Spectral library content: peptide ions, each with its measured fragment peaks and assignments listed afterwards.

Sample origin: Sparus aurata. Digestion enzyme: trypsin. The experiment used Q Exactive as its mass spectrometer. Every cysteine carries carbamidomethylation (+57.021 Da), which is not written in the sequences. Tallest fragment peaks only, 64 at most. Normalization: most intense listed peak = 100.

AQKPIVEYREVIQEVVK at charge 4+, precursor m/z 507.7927
141.065	12	?
147.112	100	y1
155.081	26	?
159.090	12	?
173.127	18	y3^2+
175.118	23	?
183.075	27	b2-NH3
183.148	27	?
185.164	92	?
199.180	44	?
200.102	35	b2
201.122	30	?
211.143	13	?
213.159	40	?
215.138	20	?
227.174	17	?
229.117	20	?
239.148	14	?
240.133	25	?
246.180	39	y2
255.672	20	?
260.196	15	?
311.242	12	?
339.237	16	internal KPI
405.207	24	?
474.292	22	y4
495.277	23	?
501.565	15	?
501.896	15	?
518.291	34	?
538.331	21	b5
585.323	17	y5-NH3
602.347	23	y5
631.375	29	?
631.855	32	y10^2+
643.362	14	?
657.360	21	b11^2+
657.685	31	?
658.866	37	?
678.859	13	?
687.872	14	?
688.370	16	?
694.695	15	?
696.377	43	y11^2+
700.699	50	?
708.401	22	?
738.393	39	?
745.909	23	y12^2+
746.410	25	y12^2+ M+1
792.380	23	?
793.378	24	?
850.977	35	y14^2+
851.480	40	y14^2+ M+1
856.904	39	?
892.441	15	?
899.446	16	?
912.971	14	?
913.445	47	?
969.986	16	?
977.491	25	?
986.523	21	?
989.544	18	?
1047.511	17	?
1146.576	17	?
Posterior probability: 0.99

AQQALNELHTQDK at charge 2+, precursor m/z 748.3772
110.071	25	imm. H
129.065	5	?
129.102	17	y1-H2O
130.086	7	y1-NH3
147.112	19	y1
155.081	8	?
159.112	6	?
166.049	9	?
172.107	13	a2
175.118	14	?
183.076	39	b2-NH3
200.102	100	b2
216.097	6	internal NE-CO
217.129	7	?
235.118	6	?
239.113	6	internal HT
240.097	7	?
244.092	6	internal NE
257.123	7	internal QQ
262.139	22	y2
285.118	6	?
311.133	23	b3-NH3
313.186	9	internal QAL
328.160	46	b3
356.155	6	?
372.186	6	y3-H2O
373.170	9	y3-NH3
382.170	10	b4-NH3
390.197	7	y3
399.197	31	b4
482.197	8	internal HTQD
491.244	36	y4
539.244	6	?
543.594	5	?
543.928	11	?
584.799	5	y10^2+
595.279	6	?
610.291	14	y5-H2O
628.302	46	y5
631.804	8	?
639.823	12	y11-H2O^2+
640.319	26	y11-NH3^2+
648.828	8	y11^2+
691.339	7	?
695.836	7	?
703.850	8	y12-H2O^2+
704.347	18	y12-NH3^2+
730.851	7	?
731.354	7	?
739.857	12	parent-NH3^2+
740.348	6	?
741.386	25	y6
870.428	15	y7
951.447	7	?
966.462	8	y8-H2O
967.446	9	y8-NH3
984.470	53	y8
1079.538	6	y9-H2O
1097.555	40	y9
1151.577	7	?
1168.591	46	y10
1278.639	7	y11-H2O
1279.628	27	y11-NH3
1296.649	23	y11
Posterior probability: 0.99

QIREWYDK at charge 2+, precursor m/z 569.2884
84.045	26	imm. E-H2O
84.081	100	imm. K-NH3
86.097	67	imm. L/I
88.039	9	imm. D
101.071	21	a1
101.107	10	imm. K
102.055	16	imm. E
104.053	11	?
110.071	14	?
112.087	7	imm. R-NH3
115.086	6	?
120.080	14	?
129.065	8	?
129.102	95	y1-H2O
130.065	9	?
130.086	62	y1-NH3
136.075	75	imm. Y
141.065	6	?
147.112	91	y1
157.096	10	?
159.091	7	imm. W
171.148	7	?
173.128	8	?
175.118	22	?
185.091	8	?
197.127	14	?
201.122	25	?
203.102	20	?
205.063	10	?
214.154	13	a2
226.117	15	?
229.117	10	?
231.096	16	?
244.128	10	y2-H2O
262.138	55	y2
334.105	7	?
334.677	11	?
370.686	9	?
425.200	11	y3
478.202	11	?
487.227	17	b7-H2O^2+
488.316	7	?
499.295	6	a4
510.265	9	b4-NH3
527.291	13	b4
537.754	9	?
551.769	6	?
552.271	6	?
560.279	36	parent-H2O^2+
560.775	46	parent-NH3^2+
603.344	7	?
643.312	7	?
685.375	7	a5
696.343	15	b5-NH3
713.368	18	b5
744.396	6	?
805.402	18	?
848.437	17	a6
859.405	8	b6-NH3
876.430	17	b6
907.456	13	?
973.448	7	b7-H2O
974.434	11	b7-NH3
991.458	39	b7
Posterior probability: 0.99

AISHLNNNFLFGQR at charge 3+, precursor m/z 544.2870
120.080	100	imm. F
129.102	73	?
130.086	5	?
136.075	25	?
147.112	7	?
157.133	24	a2
158.091	4	y1-NH3
159.091	7	?
169.133	4	?
175.118	20	y1
185.128	8	b2
186.087	4	internal GQ
199.180	10	?
201.122	5	internal IS
215.138	5	?
223.154	3	internal HL-CO
225.097	9	internal SH
227.174	8	?
233.164	7	?
237.122	3	?
243.133	4	?
249.159	9	?
251.149	5	internal HL
276.169	4	?
286.150	3	y2-NH3
292.139	11	?
319.171	5	?
326.145	5	?
338.180	5	internal ISH
343.171	5	y3-NH3
360.197	30	y3
405.222	4	?
409.218	6	b4
432.254	12	?
432.718	4	b8^2+
475.228	4	?
483.741	5	?
490.236	6	y4-NH3
507.265	92	y4
522.301	7	b5
534.264	5	?
547.280	12	?
601.809	7	?
620.348	53	y5
630.322	4	?
631.338	5	?
636.344	5	b6
660.365	6	?
663.280	4	?
678.845	11	?
680.307	6	?
697.327	4	?
730.403	4	?
750.385	12	b7
767.416	11	y6
823.427	11	?
830.492	4	?
847.396	5	b8-NH3
861.447	7	?
864.427	22	b8
952.469	14	?
994.469	4	b9-NH3
1011.494	9	b9
1065.552	12	?
Posterior probability: 0.99